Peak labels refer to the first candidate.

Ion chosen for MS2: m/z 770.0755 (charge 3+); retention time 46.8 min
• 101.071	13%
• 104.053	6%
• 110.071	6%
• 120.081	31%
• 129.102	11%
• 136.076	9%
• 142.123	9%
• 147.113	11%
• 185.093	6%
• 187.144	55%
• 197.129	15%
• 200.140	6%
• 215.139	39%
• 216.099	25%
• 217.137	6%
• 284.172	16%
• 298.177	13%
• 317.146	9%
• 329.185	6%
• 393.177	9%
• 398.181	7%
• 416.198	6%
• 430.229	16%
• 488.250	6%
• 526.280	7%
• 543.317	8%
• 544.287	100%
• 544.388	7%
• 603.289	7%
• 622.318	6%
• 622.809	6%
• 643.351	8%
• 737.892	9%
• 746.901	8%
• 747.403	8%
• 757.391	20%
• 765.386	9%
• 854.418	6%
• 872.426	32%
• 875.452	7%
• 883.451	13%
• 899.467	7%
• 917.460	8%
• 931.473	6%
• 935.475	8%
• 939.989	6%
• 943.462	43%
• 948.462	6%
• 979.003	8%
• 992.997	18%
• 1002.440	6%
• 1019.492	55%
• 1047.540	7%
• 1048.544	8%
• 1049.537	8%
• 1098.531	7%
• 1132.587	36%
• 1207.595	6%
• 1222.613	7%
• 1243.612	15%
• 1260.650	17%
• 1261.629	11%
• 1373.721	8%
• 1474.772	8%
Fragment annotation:
147.113  y1 +K
284.172  y2 +H
544.287  y4 +PY
643.351  y5 +V
757.391  y6 +N
872.426  y7 +D
1019.492  y8 +F
1132.587  y9 +L
1260.650  y10 +Q
1373.721  y11 +L
1474.772  y12 +T
737.892  y12(2+)
883.451  y15(2+) +GSF
939.989  y16(2+) +L
1047.540  y18(2+) +TN
215.139  b2 +IT
430.229  b4 +TN
543.317  b5 +L
935.475  b9
129.102  y1-18
854.418  y7-18
1243.612  y10-17
622.318  y10-17(2+)
931.473  y16-17(2+)
197.129  b2-18
298.177  b3-18
526.280  b5-17
917.460  b9-18
187.144  a2
216.099  int. TN
317.146  int. TTN
393.177  int. GSFT
398.181  int. PYH
101.071  imm Q
110.071  imm H
120.081  imm F
136.076  imm Y
Plausible peptides: {"ITTNLGSFTLQLFDNVPYHK": "99%"}
Monoisotopic mass: 2307.1899 Da
Error: +6.4 ppm
Source protein: Peptidyl-prolyl cis-trans isomerase (Celly_0204, F0RGL4)
Position in protein: 79-98
Measured neutral mass: 2307.205 Da
Order not fixed by the main ion series: I1-T2, T3-N4, G6-F8, P17-Y18

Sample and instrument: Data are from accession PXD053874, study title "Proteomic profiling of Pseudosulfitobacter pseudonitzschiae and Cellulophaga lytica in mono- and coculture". The study's record names Cellulophaga lytica and Pseudosulfitobacter pseudonitzschiae. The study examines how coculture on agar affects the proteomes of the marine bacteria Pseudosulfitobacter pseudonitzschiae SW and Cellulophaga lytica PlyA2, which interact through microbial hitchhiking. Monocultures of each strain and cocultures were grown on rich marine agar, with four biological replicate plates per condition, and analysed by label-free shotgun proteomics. Proteolysis was carried out with trypsin. The mass spectrometer used was Orbitrap Exploris 480, with HCD as the fragmentation method.